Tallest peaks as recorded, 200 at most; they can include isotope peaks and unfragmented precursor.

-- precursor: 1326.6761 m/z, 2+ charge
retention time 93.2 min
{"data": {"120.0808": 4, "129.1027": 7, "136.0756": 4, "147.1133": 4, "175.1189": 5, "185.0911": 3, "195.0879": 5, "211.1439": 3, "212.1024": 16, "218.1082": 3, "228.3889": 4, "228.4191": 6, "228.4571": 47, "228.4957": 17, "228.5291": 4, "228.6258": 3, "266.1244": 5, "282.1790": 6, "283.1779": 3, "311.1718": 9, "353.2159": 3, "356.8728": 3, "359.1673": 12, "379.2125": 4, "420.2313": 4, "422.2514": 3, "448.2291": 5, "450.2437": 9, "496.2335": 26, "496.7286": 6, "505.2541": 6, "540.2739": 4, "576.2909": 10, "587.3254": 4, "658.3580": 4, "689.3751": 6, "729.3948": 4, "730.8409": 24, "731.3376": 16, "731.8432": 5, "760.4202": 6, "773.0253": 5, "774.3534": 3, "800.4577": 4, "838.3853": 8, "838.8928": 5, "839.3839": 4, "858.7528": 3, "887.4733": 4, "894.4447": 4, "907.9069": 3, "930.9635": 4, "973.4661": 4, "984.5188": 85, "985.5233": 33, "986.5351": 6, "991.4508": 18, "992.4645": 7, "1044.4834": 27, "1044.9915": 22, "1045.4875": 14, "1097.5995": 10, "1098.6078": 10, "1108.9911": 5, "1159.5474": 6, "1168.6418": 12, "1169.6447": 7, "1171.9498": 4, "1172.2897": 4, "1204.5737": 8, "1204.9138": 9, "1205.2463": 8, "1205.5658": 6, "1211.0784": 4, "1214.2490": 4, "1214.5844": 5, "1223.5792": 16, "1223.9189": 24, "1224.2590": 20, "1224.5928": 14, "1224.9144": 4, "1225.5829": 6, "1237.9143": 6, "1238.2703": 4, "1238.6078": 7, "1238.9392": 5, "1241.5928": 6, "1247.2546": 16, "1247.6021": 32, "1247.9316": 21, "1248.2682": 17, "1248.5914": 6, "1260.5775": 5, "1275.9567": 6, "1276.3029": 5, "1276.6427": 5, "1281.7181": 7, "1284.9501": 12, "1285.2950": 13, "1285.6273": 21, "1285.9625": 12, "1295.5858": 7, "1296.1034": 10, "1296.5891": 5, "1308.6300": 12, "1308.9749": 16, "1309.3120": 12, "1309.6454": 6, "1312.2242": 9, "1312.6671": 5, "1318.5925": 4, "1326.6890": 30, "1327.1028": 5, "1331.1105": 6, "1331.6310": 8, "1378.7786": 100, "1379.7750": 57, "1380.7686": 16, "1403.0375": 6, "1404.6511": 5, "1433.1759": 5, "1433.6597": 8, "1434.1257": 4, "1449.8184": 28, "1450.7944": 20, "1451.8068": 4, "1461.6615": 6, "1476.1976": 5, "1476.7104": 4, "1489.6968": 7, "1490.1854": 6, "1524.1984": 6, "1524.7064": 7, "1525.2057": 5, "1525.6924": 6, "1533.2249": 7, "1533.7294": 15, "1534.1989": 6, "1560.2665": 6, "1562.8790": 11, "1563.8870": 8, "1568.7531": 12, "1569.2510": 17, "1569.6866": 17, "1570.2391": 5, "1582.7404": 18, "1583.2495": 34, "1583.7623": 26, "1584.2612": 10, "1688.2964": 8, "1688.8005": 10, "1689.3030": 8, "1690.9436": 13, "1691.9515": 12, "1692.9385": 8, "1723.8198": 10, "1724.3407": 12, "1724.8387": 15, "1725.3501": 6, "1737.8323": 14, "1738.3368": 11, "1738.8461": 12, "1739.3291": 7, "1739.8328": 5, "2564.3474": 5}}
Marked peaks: 175.12 is y1, 576.29 is y6, 973.47 is y9, 211.14 is b2, 1098.61 is b10, 1450.79 is b14, 120.08 is F immonium, 136.08 is Y immonium, 1451.81 is b14 M+1
Likeliest peptide: LPFLPTPM[Oxidation]GKGVVPDNHPYCVGAAR
Match confidence: uncertain
Neutral mass: 2651.338 Da

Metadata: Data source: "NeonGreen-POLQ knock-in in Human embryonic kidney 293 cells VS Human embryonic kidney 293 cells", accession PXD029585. Biological source: Homo sapiens. Conditions of this sample: strain: HEK-293T; material: nuclear extract; extract: mNeonGreen-Trap immunoprecipitation. Protease: trypsin. Peptides were fragmented with HCD and the spectra were recorded on Orbitrap Exploris 480.